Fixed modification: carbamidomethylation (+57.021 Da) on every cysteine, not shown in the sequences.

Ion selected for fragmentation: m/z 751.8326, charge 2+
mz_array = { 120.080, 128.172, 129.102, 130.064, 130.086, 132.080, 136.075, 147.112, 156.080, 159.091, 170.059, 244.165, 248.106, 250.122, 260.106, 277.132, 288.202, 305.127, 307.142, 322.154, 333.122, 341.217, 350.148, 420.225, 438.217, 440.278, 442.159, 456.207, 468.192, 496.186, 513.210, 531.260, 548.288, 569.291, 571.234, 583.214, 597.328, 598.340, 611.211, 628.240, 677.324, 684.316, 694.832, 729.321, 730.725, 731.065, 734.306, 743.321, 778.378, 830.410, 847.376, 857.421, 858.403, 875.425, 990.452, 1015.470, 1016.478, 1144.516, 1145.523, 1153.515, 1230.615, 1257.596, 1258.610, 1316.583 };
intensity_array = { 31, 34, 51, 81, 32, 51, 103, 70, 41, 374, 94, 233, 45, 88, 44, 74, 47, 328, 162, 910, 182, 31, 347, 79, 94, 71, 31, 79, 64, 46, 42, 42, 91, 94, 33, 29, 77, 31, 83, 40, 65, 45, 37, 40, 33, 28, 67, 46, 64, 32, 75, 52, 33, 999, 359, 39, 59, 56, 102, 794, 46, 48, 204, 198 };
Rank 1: WYYDPTEQICK (confident)
Mods: only the fixed ones
Elemental formula: C69H95N15O21S
Explained intensity: 66%
Order not fixed by the main ion series: none
Fragment assignments: 875.425: y7, 322.154: a2, 1153.515: y9, 159.091: W immonium, 990.452: y8, 350.148: b2, 1316.583: y10, 307.142: y2, 136.075: Y immonium, 438.217: y7²⁺, 569.291: int(PTEQI), 548.288: y4, 420.225: y3, 456.207: int(PTEQ), 147.112: y1, 677.324: y5, 778.378: y6, 857.421: y7-H2O, 129.102: y1-H2O, 743.321: precursor-NH3²⁺, 531.260: y4-NH3, 513.210: b3, 729.321: int(PTEQIC), 628.240: b4, 858.403: y7-NH3, 130.086: y1-NH3, 442.159: int(YYD)

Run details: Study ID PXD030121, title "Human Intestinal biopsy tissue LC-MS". The sample material stems from Homo sapiens. Sample conditions: material: colon biopsy tissue; clinical group: severe ulcerative colitis; treatment: none (no infliximab history). The proteins were cleaved with trypsin. Mass spectrometer Orbitrap Exploris 480, fragmentation HCD.